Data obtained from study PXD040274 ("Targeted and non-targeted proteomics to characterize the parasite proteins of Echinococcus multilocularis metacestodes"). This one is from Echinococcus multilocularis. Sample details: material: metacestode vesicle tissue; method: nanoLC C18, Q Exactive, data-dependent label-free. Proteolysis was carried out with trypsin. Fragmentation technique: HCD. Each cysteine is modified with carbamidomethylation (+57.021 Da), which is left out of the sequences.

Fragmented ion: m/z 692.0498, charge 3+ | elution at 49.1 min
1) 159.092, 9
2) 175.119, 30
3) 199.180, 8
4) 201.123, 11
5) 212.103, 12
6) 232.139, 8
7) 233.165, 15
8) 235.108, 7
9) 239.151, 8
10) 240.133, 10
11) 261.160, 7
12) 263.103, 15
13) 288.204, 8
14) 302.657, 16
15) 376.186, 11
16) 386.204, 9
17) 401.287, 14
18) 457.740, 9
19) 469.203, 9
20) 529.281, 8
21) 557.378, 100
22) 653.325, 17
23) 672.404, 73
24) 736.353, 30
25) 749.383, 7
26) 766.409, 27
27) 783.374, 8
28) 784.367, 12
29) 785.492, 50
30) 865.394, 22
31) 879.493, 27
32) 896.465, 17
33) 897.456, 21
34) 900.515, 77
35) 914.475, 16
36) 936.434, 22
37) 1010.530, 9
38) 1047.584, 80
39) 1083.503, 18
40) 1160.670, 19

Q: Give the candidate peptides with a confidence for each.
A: QKEPNFGLLFDIDGVLLR
Confidence: firm, 99%

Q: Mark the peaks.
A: y5 at 557.378 | y9 at 1047.584 | y8 at 900.515 | y6 at 672.404 | y7 at 785.492 | y1 at 175.119 | b8-NH3 at 897.456 | y10 at 1160.670 | b8-H2O at 896.465 | b8 at 914.475 | int(FD) at 263.103 | int(LF-CO) at 233.165 | y3 at 401.287 | b7-NH3 at 784.367 | int(PN) at 212.103 | int(LFD) at 376.186 | b2-NH3 at 240.133 | b9-NH3 at 1010.530 | b8 2+ at 457.740 | b3 at 386.204 | b2-H2O at 239.151 | y2 at 288.204 | int(PNFGL) at 529.281 | b7-H2O at 783.374 | int(FD-CO) at 235.108 | int(LF) at 261.160
Probable co-eluting peptide: IPQNEAIIIFAEGNFWGR (3+, m/z 692.36): y2 at 232.139 | b6 at 653.325 | y6 at 736.353 | b7 at 766.409 | y7 at 865.394 | b8 at 879.493 | y8 at 936.434 | y9 at 1083.503